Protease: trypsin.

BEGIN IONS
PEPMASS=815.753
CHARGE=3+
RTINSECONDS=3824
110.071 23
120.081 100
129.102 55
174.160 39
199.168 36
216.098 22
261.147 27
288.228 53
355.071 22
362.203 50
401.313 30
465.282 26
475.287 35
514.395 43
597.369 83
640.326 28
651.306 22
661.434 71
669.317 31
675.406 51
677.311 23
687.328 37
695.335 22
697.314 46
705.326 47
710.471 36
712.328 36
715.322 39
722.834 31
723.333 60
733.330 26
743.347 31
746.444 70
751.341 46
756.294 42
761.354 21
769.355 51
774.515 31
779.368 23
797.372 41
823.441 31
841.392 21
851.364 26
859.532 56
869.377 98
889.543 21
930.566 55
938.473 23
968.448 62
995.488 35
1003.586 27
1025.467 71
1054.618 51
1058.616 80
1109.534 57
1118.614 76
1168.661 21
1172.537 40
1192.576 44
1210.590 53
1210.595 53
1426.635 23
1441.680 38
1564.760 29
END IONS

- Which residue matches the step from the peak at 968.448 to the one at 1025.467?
  The gap equals 57.019 and corresponds to glycine (G), which has a residue mass of 57.021.

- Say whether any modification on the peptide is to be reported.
  No, there is none to report.

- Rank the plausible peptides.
  1. EHGPYDGIVGFSQGAALASIITNK (confidence 99%)

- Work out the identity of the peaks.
  362.203 = y3 | 475.287 = y4 | 675.406 = y6 | 746.444 = y7 | 859.532 = y8 | 930.566 = y9 | 1058.616 = y11 | 756.294 = b7 | 869.377 = b8 | 968.448 = b9 | 1025.467 = b10 | 1172.537 = b11 | 722.834 = b14^2+ | 129.102 = y1-H2O | 1168.661 = y12-H2O | 851.364 = b8-H2O | 1426.635 = b14-H2O | 841.392 = b17-H2O^2+ | 110.071 = immonium H | 120.081 = immonium F

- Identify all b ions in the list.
  b7, b8, b9, b10, b11 and b14.